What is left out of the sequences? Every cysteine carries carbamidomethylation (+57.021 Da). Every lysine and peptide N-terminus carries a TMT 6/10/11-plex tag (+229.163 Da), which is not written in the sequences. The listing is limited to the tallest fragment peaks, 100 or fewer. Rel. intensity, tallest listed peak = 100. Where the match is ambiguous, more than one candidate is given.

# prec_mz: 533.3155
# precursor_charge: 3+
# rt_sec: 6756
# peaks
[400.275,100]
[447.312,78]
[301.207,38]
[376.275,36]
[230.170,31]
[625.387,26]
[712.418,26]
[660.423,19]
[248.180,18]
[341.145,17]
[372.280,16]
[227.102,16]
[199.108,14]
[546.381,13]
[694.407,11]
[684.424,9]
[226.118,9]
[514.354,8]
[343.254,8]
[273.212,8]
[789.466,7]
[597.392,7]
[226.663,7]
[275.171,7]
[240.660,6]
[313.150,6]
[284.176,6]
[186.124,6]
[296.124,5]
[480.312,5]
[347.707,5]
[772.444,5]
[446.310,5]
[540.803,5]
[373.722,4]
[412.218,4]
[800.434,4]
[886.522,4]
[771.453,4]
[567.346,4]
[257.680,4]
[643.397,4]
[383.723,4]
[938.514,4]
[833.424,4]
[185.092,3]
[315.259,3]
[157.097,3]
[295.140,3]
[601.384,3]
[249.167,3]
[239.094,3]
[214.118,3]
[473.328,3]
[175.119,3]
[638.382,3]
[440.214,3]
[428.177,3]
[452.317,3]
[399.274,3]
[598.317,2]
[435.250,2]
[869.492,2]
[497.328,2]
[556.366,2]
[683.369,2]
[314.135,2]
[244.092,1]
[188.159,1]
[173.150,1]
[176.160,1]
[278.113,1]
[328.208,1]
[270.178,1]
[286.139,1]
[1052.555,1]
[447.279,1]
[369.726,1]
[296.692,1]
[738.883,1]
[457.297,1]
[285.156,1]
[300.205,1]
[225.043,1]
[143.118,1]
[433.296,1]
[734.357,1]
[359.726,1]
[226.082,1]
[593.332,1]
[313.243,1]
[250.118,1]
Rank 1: AVPQSPENVAK 99%
PTMs: only the fixed ones | Calculated mass: 1596.9241 Da | Error: +0.4 ppm | Matched intensity: 77% | Cleavages seen: 10 of 10 | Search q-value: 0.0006 | Protein's organism: Homo sapiens | Order taken from the database: none
Assigned peaks:
157.10,int. SP-CO
185.09,int. SP
186.12,int. NV-CO
199.11,int. PE-CO
214.12,int. NV
226.08,int. EN-H2O
226.12,int. PQ
227.10,int. PE
230.17,whole tag
244.09,int. EN
273.21,a1
285.16,int. NVA
295.14,int. PQS-H2O
296.12,int. SPE-H2O
301.21,b1
313.15,int. PQS
314.14,int. SPE
341.15,int. PEN
372.28,a2
376.28,y1
400.28,b2
412.22,int. VPQS
428.18,int. SPEN
435.25,y6-NH3^2
440.21,int. PENV
447.31,y2
497.33,b3
546.38,y3
597.39,a4
625.39,b4
643.40,y4-NH3
660.42,y4
684.42,a5
694.41,b5-H2O
712.42,b5
771.45,y5-H2O
772.44,y5-NH3
789.47,y5
869.49,y6-NH3
886.52,y6
938.51,b7
1052.56,b8

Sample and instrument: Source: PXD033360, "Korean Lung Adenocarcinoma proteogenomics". Sample origin: Homo sapiens. Recorded for this sample: material: lung tissue; clinical group: never-smoker lung adenocarcinoma without EGFR or ALK alteration; extract: tryptic peptides, high-pH reversed-phase fraction, global proteome; fraction: 15. Protein cleavage by trypsin. Instrument used: Q Exactive. Fragmentation used: HCD.